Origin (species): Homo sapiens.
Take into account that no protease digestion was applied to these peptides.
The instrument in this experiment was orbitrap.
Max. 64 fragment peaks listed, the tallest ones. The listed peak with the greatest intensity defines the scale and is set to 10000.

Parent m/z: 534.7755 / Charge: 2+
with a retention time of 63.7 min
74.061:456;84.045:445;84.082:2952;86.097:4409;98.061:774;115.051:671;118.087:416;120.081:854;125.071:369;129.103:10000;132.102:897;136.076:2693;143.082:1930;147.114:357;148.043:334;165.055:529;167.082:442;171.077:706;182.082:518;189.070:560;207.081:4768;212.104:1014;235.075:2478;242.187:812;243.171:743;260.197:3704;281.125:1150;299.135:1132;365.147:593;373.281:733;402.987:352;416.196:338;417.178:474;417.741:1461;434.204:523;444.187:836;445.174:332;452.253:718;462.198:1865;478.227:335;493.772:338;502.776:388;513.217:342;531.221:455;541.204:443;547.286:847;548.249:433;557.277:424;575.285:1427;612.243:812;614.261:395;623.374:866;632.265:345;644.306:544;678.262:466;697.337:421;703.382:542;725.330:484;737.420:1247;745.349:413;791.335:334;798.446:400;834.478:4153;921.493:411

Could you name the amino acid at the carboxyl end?
Leucine or isoleucine, written L/I.

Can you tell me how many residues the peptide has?
The peptide has 9 residues.

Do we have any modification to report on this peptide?
Yes (oxidation on M1).

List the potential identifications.
M[Oxidation]SPNSYIKL
ID confidence: almost certain, 99%

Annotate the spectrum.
{"84.08": "immonium K-NH3", "86.10": "immonium L/I", "132.10": "y1", "136.08": "immonium Y", "171.08": "b2-CH4SO", "207.08": "a2", "212.10": "int. PN", "235.08": "b2", "242.19": "y2-H2O", "243.17": "y2-NH3", "260.20": "y2", "281.13": "int. SPN-H2O", "299.14": "int. SPN", "365.15": "int. NSY", "373.28": "y3", "417.74": "y7 2+", "452.25": "y8-H2O 2+", "462.20": "int. PNSY", "478.23": "int. NSYI", "502.78": "p-CH4SO 2+", "575.29": "int. PNSYI", "623.37": "y5", "632.27": "b6-CH4SO", "678.26": "b6-H2O", "703.38": "int. PNSYIK", "737.42": "y6", "745.35": "b7-CH4SO", "791.34": "b7-H2O", "834.48": "y7"}

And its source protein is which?
Nuclear pore membrane glycoprotein 210 (NUP210, Q8TEM1), residues 1300 to 1308.

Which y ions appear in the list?
y1, y2, y3, y5, y6 and y7.

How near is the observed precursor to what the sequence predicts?
The calculated value is m/z 534.7733, and the resulting error is +4.0 ppm.